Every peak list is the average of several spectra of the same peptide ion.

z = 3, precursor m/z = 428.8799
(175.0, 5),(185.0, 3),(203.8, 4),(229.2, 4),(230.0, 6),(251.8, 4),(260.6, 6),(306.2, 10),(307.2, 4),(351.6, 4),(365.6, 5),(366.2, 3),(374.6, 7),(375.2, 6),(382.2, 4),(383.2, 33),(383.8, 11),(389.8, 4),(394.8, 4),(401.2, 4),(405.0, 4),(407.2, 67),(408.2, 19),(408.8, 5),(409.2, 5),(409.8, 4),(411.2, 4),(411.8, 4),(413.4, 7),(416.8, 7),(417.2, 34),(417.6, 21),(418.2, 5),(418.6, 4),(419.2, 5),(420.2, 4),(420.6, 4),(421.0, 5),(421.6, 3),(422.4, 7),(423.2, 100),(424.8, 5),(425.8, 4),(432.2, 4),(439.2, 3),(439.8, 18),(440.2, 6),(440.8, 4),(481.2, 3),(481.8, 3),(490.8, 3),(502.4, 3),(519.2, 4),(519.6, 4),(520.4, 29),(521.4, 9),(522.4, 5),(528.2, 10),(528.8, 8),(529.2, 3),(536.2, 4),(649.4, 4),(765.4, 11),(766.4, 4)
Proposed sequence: TKYENELTMR (0.99)
Mods: none; Formula: C54H89N15O19S
Ions assigned: 306.2 -> y2; 383.2 -> b6^2; 407.2 -> y3; 408.2 -> y3 M+1; 423.2 -> prec-18^3; 439.8 -> b7^2; 520.4 -> y4; 521.4 -> y4 M+1; 528.2 -> y8^2; 649.4 -> y5; 765.4 -> b6; 766.4 -> b6 M+1

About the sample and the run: Sample source (organism): Danio rerio. Fragmentation: CID. Fragments were measured at unit resolution, so match them within 0.5 m/z.